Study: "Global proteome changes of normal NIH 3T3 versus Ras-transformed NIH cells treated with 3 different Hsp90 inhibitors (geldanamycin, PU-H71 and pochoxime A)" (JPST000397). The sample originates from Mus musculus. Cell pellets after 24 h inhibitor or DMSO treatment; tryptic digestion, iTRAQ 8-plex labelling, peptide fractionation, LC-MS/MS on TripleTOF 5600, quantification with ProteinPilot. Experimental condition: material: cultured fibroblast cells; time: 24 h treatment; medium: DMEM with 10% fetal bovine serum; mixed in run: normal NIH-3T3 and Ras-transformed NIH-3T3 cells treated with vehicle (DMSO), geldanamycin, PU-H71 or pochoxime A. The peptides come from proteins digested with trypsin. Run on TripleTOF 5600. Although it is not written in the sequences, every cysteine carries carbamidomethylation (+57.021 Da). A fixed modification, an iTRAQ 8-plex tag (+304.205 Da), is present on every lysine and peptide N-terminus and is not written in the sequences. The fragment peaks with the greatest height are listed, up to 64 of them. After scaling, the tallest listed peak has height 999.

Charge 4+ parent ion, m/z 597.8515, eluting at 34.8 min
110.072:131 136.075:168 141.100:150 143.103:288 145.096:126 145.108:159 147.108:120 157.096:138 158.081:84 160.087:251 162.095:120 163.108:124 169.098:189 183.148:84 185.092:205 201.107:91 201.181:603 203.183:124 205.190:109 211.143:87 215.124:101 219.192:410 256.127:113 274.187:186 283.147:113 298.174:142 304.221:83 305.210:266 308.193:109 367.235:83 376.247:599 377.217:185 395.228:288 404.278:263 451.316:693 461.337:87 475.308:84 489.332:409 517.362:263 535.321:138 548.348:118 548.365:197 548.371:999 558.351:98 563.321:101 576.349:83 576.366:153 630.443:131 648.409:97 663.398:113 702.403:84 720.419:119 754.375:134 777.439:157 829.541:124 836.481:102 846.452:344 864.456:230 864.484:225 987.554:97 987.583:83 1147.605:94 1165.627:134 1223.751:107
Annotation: y1 +K (451.316), y2 +P (548.371), y5 +PAL (829.541), y9 (1223.751), b1 +A (376.247), b2 +L (489.332), b3 +S (576.366), b4 +S (663.398), b5 +G (720.419), b6 +G (777.439), b7 +S (864.484), b10 +ITS (1165.627), b3-H2O (558.351), b5-H2O (702.403), b7-H2O (846.452), b10-H2O (1147.605), a2 (461.337), a7 (836.481), internal-SPA (256.127), internal-PLS (298.174), internal-SPPL (395.228), internal-PPLSPA (563.321), intact tag (305.210)
Top hit: ALSSGGSITSPPLSPALPK 0.99
Elemental formula: C93[13C]14H182N26[15N]2O32 | Monoisotopic mass: 2387.3885 Da | Intensity explained: 46% | Cleavages seen: 11 of 18 | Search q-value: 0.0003 | From protein: GRB10-interacting GYF protein 2 (Gigyf2, Q6Y7W8) | Residues: 17-35 | Organism: Mus musculus | Order not shown by the fragments: I8-S10, P11-S14, P15-L17